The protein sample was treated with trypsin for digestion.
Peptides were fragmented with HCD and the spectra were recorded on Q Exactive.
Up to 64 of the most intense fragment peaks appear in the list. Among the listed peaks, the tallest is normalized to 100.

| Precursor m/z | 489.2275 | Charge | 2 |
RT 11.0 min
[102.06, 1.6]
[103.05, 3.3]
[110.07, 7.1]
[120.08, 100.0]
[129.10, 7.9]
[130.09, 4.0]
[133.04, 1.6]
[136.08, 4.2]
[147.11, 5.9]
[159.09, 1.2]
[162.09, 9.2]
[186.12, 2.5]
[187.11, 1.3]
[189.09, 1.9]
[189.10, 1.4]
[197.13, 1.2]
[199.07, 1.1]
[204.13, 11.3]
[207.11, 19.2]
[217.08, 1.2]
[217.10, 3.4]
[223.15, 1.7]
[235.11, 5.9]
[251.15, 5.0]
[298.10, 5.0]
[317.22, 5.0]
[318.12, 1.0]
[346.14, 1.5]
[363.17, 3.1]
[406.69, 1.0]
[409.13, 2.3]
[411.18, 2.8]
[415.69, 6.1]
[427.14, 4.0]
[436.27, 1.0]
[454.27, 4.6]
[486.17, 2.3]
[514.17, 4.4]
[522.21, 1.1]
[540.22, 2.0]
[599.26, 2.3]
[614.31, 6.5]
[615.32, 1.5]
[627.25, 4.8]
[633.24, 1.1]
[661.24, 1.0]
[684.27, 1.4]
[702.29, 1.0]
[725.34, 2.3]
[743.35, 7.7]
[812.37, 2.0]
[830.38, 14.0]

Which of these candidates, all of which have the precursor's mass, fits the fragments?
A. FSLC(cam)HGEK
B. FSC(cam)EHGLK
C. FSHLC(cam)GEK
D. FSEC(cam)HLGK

D

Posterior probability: 0.99
Peak assignments: Imm-E = 102.06, Imm-H = 110.07, Imm-F = 120.08, y(1)-H2O = 129.10, y(1)-NH3 = 130.09, Imm-C(cam) = 133.04, y(1) = 147.11, y(2)-H2O = 186.12, y(2)-NH3 = 187.11, internal SE-CO = 189.09, internal SE-H2O = 199.07, y(2) = 204.13, a(2) = 207.11, internal SE = 217.08, b(2)-H2O = 217.10, internal HL-CO = 223.15, b(2) = 235.11, internal HL = 251.15, internal C(cam)H = 298.10, y(3) = 317.22, b(3)-H2O = 346.14, y(6)-H2O++ = 363.17, y(7)-H2O++ = 406.69, internal EC(cam)H-H2O = 409.13, internal C(cam)HL = 411.18, y(7)++ = 415.69, internal EC(cam)H = 427.14, y(4)-H2O = 436.27, y(4) = 454.27, internal SEC(cam)H = 514.17, internal EC(cam)HL = 540.22, y(5) = 614.31, a(5) = 633.24, b(5) = 661.24, y(6)-H2O = 725.34, y(6) = 743.35, y(7)-H2O = 812.37, y(7) = 830.38